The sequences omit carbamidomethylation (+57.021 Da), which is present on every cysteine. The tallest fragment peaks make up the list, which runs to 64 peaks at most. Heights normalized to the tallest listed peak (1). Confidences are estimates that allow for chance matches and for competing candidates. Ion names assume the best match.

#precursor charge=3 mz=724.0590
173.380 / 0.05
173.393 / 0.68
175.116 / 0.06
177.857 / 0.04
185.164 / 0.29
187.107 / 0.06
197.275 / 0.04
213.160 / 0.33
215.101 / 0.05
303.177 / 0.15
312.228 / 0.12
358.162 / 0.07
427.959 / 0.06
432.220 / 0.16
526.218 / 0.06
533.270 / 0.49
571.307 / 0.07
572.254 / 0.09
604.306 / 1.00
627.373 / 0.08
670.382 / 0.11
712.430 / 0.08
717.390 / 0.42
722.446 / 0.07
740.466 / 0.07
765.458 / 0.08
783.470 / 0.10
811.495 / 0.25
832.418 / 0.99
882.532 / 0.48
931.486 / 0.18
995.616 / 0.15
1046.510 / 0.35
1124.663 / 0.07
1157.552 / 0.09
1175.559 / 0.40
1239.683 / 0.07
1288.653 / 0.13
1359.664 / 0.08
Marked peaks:
  604.306 y6+
  832.418 y8+
  533.270 y5+
  882.532 b9+
  717.390 y7+
  1175.559 y11+
  1046.510 y10+
  213.160 b2+
  185.164 a2+
  811.495 b8+
  931.486 y9+
  432.220 y4+
  995.616 b10+
  303.177 y3+
  1288.653 y12+
  312.228 b3+
  1157.552 y11-H2O+
  1359.664 y13+
  627.373 b6+
  722.446 b7-H2O+
  1239.683 b12+
  1124.663 b11+
  740.466 b7+
  358.162 internal LED
  187.107 internal DV-CO
  175.116 y1+
  215.101 internal DV
Match: VIVLDSLAALEDVDIATEGAR
P(correct): 99%
Close rivals: n/a
PTMs: none
Theoretical neutral mass: 2169.1529 Da
Mass error: +1.1 ppm
Intensity explained: 82%
Cleavages seen: 16 of 20
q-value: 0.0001
Protein match: Multifunctional fusion protein (miaA, A0A0D8FYH2)
Observed mass: 2169.155 Da

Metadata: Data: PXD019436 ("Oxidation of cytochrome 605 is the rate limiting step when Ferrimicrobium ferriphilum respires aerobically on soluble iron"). Sample origin: Ferrimicrobium acidiphilum DSM 19497. Recorded for this sample: run type: fraction series; strain: DSM 19497; material: cells; fraction: basic reverse phase fraction 11. The proteins had been digested by trypsin. The measurements used Orbitrap Fusion as the mass spectrometer and HCD for fragmentation.